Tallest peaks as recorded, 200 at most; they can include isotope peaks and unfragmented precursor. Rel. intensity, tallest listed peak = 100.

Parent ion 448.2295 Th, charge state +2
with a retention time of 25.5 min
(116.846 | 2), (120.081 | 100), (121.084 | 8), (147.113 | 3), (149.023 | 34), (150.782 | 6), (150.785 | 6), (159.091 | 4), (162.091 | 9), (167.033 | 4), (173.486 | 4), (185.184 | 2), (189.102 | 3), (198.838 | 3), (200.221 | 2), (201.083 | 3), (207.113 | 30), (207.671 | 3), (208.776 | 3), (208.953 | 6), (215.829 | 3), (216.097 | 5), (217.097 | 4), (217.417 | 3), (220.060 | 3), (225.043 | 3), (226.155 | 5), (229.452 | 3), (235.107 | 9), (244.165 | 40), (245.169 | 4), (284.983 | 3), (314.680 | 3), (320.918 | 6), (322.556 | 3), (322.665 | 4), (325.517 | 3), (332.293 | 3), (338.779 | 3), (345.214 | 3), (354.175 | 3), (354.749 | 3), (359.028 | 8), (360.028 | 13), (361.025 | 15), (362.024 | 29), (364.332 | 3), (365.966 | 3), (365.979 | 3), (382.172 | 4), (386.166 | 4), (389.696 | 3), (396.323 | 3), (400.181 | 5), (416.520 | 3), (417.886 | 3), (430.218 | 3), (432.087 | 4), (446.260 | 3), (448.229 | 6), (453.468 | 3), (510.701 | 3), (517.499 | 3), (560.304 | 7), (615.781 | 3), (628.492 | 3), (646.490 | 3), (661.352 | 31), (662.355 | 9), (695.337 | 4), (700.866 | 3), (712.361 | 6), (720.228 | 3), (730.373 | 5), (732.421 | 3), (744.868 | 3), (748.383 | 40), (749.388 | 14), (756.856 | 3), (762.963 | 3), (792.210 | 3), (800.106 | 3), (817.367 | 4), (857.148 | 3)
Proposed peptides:
- FSTNTTPK - near certain
Mods: none; Bond coverage: 7 of 7; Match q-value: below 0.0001; Taxon: Chlamydomonas reinhardtii; Precursor neutral mass: 894.444 Da; Order not fixed by the main ion series: none
Fragment matches:
- 120.081: Imm-F
- 121.084: Imm-F 13C
- 147.113: y1
- 207.113: a2
- 216.097: internal TN
- 217.097: b2-H2O
- 226.155: y2-H2O
- 235.107: b2
- 244.165: y2
- 245.169: y2 13C
- 322.665: y6-NH3^2+
- 345.214: y3
- 446.260: y4
- 448.229: precursor^2+
- 560.304: y5
- 661.352: y6
- 662.355: y6 13C
- 730.373: y7-H2O
- 748.383: y7
- 749.388: y7 13C

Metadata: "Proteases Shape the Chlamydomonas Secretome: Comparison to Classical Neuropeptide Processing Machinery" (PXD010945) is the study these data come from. The sample is from Chlamydomonas reinhardtii. Sample conditions: material: soluble secretome of mating gametes; extract: SDS-PAGE gel slice, tryptic digest. Digestion was done with trypsin. These spectra were measured on Orbitrap Fusion.